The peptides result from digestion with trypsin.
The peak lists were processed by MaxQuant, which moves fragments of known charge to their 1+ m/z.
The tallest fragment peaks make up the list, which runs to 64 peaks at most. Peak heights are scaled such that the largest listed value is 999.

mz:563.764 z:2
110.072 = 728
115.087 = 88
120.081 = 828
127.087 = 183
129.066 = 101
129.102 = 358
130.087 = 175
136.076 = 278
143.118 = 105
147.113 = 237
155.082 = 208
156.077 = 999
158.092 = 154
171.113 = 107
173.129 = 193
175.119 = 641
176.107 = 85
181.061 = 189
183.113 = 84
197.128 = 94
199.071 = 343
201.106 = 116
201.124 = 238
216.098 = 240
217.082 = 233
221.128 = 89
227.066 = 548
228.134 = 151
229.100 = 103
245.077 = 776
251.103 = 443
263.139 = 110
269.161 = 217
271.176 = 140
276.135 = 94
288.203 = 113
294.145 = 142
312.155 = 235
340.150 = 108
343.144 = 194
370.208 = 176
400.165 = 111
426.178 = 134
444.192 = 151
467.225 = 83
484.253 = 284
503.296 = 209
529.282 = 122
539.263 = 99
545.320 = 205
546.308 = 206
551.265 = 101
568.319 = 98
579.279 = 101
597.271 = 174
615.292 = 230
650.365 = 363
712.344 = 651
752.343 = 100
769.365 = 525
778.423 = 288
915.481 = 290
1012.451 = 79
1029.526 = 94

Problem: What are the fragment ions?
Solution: 156.077 y1 +H, 269.161 y2 +L, 370.208 y3 +T, 484.253 y4 +N, 615.292 y5 +M, 712.344 y6 +P, 769.365 y7 +G, 245.077 b2 +ED, 467.225 y4-NH3, 752.343 y7-NH3, 227.066 b2-H2O, 340.150 b3-H2O, 217.082 a2, 343.144 int(PMN), 400.165 int(GPMN), 444.192 int(PMNT), 110.072 imm(H)

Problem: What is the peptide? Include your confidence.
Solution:
1) EDIGPMNTLH (prob. 99%)

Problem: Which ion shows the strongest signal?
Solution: mz=156.077; ion=y1; description=the last residue (H), charge 1+

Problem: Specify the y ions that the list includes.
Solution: y1, y2, y3, y4, y5, y6 and y7.

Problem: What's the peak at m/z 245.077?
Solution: m/z: 245.077 | Ion: b2 | Description: the first 2 residues (ED), charge 1+